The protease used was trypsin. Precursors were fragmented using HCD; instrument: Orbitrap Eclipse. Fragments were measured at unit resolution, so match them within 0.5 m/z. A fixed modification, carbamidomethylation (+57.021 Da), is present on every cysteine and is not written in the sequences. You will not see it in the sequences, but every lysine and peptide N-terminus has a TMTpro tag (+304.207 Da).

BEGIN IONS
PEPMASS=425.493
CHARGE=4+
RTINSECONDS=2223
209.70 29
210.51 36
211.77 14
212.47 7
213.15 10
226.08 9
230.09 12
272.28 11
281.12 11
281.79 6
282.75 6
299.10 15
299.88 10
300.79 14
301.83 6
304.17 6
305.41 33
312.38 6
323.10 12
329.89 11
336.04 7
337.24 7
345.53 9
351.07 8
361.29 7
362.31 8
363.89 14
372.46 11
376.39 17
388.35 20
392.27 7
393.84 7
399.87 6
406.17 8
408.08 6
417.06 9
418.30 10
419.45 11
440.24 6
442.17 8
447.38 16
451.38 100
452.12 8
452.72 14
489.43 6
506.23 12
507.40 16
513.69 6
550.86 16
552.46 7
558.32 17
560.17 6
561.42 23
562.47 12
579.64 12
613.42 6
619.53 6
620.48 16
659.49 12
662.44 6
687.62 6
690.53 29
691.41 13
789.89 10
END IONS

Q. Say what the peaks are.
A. b1+ (376.39) | a2+ (419.45) | b2+ (447.38) | y1+ (451.38) | b3+ (561.42) | b4+ (690.53) | b4+ isotope (691.41)

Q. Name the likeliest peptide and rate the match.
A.
1. AANEVSSADVK (99%)

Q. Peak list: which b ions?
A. b1, b2, b3 and b4.

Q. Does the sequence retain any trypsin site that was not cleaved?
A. Zero.

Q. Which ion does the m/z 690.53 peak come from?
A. Assignment for m/z 690.53: b4+, i.e. the first 4 residues (AANE), charge 1+.

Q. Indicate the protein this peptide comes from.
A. Limbic system-associated membrane protein (Lsamp, Q8BLK3), residues 199 to 209.